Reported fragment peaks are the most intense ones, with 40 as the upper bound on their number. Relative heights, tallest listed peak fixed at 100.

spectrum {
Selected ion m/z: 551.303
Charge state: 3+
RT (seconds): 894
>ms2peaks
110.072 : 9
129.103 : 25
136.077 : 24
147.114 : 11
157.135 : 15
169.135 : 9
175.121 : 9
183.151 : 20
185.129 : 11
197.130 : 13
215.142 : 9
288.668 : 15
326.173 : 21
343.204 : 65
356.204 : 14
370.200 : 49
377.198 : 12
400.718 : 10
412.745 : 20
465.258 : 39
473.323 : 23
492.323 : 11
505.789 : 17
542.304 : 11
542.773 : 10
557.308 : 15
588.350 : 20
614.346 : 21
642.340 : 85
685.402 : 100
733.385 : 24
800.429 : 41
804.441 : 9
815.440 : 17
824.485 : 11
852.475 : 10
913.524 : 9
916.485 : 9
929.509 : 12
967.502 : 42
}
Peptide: YGRPPAPIDPDVARK
P(correct): 99%
Chemical formula: C74H118N22O21 | Share of listed intensity explained: 66% | Bond coverage: 8 of 14 | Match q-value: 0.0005 | Residues the ladder does not order: Y1-R3, P4-A6, V12-R14
What each peak is: y1-H2O = 129.10 | immonium Y = 136.08 | y1 = 147.11 | int(PID) = 326.17 | y6++ = 343.20 | b7++ = 370.20 | b3 = 377.20 | y7++ = 400.72 | y4 = 473.32 | y9++ = 505.79 | y5 = 588.35 | a6 = 614.35 | b6 = 642.34 | y6 = 685.40 | y7 = 800.43 | a8 = 824.49 | b8 = 852.48 | y8 = 913.52 | b9 = 967.50

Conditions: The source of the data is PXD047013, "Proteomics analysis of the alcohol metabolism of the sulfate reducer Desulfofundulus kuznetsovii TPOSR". Organism: Desulfofundulus sp. TPOSR. Experimental condition: strain: TPOSR (DSM 110707); genome: GCF_011393055.1; material: cells; treatment: methanol (20 mM) as electron donor; time: mid-exponential phase. Peptides were generated by digestion with trypsin. Recorded with HCD fragmentation (instrument: Orbitrap Exploris 480).